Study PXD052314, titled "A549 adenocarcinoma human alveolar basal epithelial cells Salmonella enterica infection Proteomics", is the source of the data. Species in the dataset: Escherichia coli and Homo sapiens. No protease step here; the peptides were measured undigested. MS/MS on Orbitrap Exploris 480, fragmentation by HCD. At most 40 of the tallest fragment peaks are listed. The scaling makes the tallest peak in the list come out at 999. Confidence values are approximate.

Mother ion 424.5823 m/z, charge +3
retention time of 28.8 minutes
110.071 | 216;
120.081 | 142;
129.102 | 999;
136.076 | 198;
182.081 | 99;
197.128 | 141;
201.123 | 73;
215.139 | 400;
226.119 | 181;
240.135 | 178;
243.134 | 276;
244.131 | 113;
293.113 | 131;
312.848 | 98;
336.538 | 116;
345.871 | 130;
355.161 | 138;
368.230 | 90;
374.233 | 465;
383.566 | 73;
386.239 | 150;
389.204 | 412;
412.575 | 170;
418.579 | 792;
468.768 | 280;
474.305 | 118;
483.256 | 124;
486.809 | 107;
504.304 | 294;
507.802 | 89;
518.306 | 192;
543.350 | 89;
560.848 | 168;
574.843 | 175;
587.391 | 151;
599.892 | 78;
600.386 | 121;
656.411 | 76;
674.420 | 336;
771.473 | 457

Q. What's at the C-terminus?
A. S, serine.

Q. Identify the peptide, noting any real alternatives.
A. EKDKPSLRVIS
Confidence: secure
Other candidates: none found

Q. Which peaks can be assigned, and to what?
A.
m/z 474.305: y4
m/z 587.391: y5
m/z 674.420: y6
m/z 771.473: y7
m/z 386.239: y7²⁺
m/z 507.802: y9²⁺
m/z 201.123: y2-H2O
m/z 656.411: y6-H2O
m/z 240.135: b2-H2O
m/z 355.161: b3-H2O
m/z 483.256: b4-H2O
m/z 468.768: b8-H2O²⁺
m/z 518.306: b9-H2O²⁺
m/z 574.843: b10-H2O²⁺
m/z 418.579: precursor-H2O³⁺

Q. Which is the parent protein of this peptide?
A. Ribonuclease inhibitor (RNH1, P13489, Homo sapiens), residues 451 to 461.

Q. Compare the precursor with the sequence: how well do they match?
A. theoretical_mz=424.5821; error=+0.4 ppm.